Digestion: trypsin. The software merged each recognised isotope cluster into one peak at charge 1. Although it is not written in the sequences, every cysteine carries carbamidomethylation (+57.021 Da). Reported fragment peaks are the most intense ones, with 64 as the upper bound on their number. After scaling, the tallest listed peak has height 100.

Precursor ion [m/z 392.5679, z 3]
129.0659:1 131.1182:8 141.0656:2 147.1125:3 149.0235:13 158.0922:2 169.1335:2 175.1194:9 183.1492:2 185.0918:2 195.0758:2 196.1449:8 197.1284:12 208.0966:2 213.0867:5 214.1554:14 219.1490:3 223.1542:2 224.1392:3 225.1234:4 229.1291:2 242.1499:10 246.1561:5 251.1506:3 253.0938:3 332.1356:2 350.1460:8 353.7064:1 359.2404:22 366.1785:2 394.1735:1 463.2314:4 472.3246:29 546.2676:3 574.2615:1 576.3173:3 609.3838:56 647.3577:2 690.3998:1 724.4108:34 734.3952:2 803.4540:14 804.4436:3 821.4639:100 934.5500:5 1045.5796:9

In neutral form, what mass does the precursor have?
Mass (neutral) 1174.682 Da, computed as (m/z − 1.00728) × 3.

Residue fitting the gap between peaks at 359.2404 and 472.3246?
A difference of 113.0842 is observed; it matches leucine or isoleucine (L/I), residue mass 113.0841.

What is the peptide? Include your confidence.
IQLPDHLLAR (prob. 99%)

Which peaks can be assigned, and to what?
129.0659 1 none
131.1182 8 none
141.0656 2 none
147.1125 3 none
149.0235 13 none
158.0922 2 y1-NH3
169.1335 2 none
175.1194 9 y1
183.1492 2 none
185.0918 2 internal PD-CO
195.0758 2 none
196.1449 8 none
197.1284 12 none
208.0966 2 none
213.0867 5 internal PD
214.1554 14 a2
219.1490 3 none
223.1542 2 internal HL-CO
224.1392 3 b2-H2O
225.1234 4 b2-NH3
229.1291 2 y2-NH3
242.1499 10 b2
246.1561 5 y2
251.1506 3 internal HL
253.0938 3 internal DH
332.1356 2 none
350.1460 8 internal PDH
353.7064 1 y6-H2O²⁺
359.2404 22 y3
366.1785 2 internal DHL
394.1735 1 none
463.2314 4 internal LPDH
472.3246 29 y4
546.2676 3 none
574.2615 1 none
576.3173 3 internal PDHLL
609.3838 56 y5
647.3577 2 none
690.3998 1 none
724.4108 34 y6
734.3952 2 none
803.4540 14 y7-H2O
804.4436 3 y7-NH3
821.4639 100 y7
934.5500 5 y8
1045.5796 9 y9-NH3

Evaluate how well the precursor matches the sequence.
The error is -0.3 ppm, given a calculated m/z of 392.5680.